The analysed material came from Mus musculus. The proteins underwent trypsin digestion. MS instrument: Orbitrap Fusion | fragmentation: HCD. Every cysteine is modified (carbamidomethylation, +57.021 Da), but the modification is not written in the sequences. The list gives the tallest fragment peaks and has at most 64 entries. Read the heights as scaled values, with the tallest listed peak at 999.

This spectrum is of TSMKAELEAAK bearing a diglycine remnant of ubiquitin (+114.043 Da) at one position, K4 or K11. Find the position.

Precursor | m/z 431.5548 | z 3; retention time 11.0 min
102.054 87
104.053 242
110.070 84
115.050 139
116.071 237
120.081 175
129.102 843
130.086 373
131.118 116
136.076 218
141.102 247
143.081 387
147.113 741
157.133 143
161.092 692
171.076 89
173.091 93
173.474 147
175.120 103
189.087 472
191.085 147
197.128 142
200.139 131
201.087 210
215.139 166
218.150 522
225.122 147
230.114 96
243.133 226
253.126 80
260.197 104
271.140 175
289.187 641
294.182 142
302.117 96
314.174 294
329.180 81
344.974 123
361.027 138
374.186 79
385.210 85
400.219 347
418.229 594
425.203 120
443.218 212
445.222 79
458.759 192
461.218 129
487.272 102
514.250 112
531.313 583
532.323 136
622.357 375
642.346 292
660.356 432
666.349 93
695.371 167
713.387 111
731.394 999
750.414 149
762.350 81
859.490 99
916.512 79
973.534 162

Result: site K4, TSMK[GG]AELEAAK. Ion evidence (y1 at 147.113, y3 at 289.187 and y7 at 731.394) fits K4, not K11.

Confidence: secure
Ions assigned:
mz,ion
102.054,immonium E
104.053,immonium M
129.102,y1-H2O
130.086,y1-NH3
143.081,internal-AA
147.113,y1
161.092,a2
171.076,b2-H2O
173.091,internal-AE-CO
189.087,b2
200.139,y2-H2O
201.087,internal-AE
215.139,internal-EL-CO
218.150,y2
225.122,internal-EL-H2O
243.133,internal-EL
289.187,y3
302.117,b3-H2O
314.174,internal-AEL
374.186,internal-MK[GG]
385.210,internal-LEAA
400.219,y4-H2O
418.229,y4
445.222,internal-MK[GG]A
461.218,internal-SMK[GG]
487.272,y8^2+
531.313,y5
642.346,y6-H2O
660.356,y6
713.387,y7-H2O
731.394,y7
762.350,b6
973.534,y8